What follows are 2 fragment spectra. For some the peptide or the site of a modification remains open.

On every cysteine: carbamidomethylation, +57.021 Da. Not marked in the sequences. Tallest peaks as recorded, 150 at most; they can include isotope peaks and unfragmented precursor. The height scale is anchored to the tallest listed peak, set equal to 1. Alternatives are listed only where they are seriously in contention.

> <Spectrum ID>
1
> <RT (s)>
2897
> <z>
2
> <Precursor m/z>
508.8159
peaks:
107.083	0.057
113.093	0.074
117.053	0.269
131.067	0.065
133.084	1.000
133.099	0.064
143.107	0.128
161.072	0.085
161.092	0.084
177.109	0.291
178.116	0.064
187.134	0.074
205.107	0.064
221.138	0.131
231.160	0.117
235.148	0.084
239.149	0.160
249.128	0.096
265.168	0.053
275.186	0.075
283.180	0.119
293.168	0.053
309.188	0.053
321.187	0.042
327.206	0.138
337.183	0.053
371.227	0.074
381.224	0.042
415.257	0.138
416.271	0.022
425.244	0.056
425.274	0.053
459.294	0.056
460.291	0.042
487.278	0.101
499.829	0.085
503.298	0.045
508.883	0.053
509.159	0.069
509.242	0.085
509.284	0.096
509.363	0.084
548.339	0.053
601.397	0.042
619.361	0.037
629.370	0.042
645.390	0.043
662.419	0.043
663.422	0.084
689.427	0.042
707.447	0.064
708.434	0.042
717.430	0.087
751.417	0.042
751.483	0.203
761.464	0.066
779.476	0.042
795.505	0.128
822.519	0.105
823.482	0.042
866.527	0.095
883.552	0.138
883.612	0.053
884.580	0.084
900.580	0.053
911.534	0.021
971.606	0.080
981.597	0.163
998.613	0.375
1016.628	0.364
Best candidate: not identified

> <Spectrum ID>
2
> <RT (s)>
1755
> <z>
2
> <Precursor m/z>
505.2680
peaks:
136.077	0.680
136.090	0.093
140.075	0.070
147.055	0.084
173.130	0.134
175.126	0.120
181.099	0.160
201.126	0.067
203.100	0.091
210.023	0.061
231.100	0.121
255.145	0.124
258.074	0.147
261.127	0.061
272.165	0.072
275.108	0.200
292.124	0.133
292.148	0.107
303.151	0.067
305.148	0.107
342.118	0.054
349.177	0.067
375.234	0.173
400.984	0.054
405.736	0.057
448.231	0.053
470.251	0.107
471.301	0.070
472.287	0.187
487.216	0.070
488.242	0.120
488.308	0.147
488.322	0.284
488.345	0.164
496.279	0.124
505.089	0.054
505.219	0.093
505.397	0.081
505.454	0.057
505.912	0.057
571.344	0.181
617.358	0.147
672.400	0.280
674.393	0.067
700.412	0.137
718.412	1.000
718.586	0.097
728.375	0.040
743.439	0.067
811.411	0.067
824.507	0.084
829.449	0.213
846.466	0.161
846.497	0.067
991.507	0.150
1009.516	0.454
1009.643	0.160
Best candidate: YQTELSLR (0.90)
PTMs: none
Mass error: -2.5 ppm
Explained intensity: 39%
Assignments:
136.077 Imm-Y
275.108 b(2)-NH3
292.124 b(2)
375.234 y(3)
471.301 y(4)-NH3
488.322 y(4)
617.358 y(5)
700.412 y(6)-H2O
718.412 y(6)
829.449 y(7)-NH3
846.466 y(7)

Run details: Biological source: Mus musculus. The proteins were cleaved with trypsin. Run on TripleTOF 5600.